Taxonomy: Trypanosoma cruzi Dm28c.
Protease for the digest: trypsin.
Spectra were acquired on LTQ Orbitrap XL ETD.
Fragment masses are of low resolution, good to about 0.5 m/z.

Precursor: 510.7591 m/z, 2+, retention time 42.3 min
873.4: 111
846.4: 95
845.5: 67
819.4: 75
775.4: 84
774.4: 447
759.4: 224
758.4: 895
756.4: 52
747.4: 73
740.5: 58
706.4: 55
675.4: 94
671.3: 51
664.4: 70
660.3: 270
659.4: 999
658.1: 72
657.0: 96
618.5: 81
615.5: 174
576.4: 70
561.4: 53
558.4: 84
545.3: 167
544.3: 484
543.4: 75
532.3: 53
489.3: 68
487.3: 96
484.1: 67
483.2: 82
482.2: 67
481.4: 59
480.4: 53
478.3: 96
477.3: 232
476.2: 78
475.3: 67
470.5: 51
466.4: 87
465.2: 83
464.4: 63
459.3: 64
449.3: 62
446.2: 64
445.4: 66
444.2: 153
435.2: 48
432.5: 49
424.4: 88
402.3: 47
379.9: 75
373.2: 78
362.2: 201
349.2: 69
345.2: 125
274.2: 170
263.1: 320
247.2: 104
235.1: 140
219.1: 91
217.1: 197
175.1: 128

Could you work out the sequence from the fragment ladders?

The neutral mass is 1019.504 Da for the 2+ precursor at m/z 510.7591.

y fragments, read from the C-terminus, starting with one water and one proton (19.018):
y1 175.1: +156.1 = R
y2 274.2: +99.1 = V
y3 373.2: +99.0 = V
y4 487.3: +114.1 = N
y5 544.3: +57.0 = G
y6 659.4: +115.1 = D
y7 758.4: +99.0 = V
y8 873.4: +115.0 = D
Final y -> MH+: 147.1 = F

b ladder from the N-terminus, baseline proton = 1.007:
b2 263.1: +262.1 = a gap that fits D + F, or D + M(+15.99), or M + M, or V + Y (order open)
b3 362.2: +99.1 = V
b4 477.3: +115.1 = D
b? 747.4: +270.1 = a gap that fits N + R (order open)
b? 846.4: +99.0 = V
Last b ion to whole peptide (MH+, less water): 156.1 = R

The match is the peptide FDVDGNVVR. Its calculated mass is 1019.504 Da.

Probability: 99%
Matched peaks:
175.1,y1
274.2,y2
373.2,y3
487.3,y4
544.3,y5
659.4,y6
758.4,y7
379.9,y7++
873.4,y8
263.1,b2
362.2,b3
477.3,b4
747.4,b7
846.4,b8
740.5,y7-H2O
235.1,a2
478.3,b4 isotope
545.3,y5 isotope
660.3,y6 isotope
759.4,y7 isotope